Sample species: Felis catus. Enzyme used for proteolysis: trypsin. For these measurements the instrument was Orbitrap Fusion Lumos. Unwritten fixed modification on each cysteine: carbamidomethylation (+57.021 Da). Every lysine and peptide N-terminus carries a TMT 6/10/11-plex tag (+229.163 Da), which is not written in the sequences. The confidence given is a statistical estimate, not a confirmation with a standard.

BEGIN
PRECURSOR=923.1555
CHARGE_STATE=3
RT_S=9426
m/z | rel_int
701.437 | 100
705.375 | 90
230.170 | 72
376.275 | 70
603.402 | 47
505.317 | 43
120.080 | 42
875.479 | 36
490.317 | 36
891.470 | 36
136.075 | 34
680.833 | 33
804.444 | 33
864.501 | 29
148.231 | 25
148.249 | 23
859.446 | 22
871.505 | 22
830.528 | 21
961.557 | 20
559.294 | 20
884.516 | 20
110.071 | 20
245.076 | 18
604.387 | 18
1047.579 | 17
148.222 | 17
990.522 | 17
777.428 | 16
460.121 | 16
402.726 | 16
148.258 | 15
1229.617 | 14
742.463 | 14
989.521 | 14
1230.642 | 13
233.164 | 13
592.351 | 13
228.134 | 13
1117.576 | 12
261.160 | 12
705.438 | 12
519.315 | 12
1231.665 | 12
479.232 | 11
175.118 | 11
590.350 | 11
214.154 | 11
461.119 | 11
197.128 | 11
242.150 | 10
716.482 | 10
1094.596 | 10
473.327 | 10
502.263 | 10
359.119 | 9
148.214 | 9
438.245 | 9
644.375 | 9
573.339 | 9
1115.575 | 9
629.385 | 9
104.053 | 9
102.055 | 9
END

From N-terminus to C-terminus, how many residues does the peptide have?
Residue count: 21.

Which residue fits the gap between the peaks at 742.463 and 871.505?
With a residue mass of 129.043, glutamate (E) matches the gap of 129.042.

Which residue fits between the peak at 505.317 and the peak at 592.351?
A gap of 87.034 fits serine (S), residue mass 87.032.

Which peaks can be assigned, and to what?
mz,ion
102.055,imm(E)
104.053,imm(M)
120.080,imm(F)
230.170,intact tag
359.119,internal DEN
376.275,y1
505.317,y2
592.351,y3
629.385,b4
742.463,b5
777.428,y5
871.505,b6
891.470,y14 2+
961.557,y7
1115.575,b8
1229.617,b9

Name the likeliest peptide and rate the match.
IQSALEDENMFVLSALNASEK
Conf.: 99%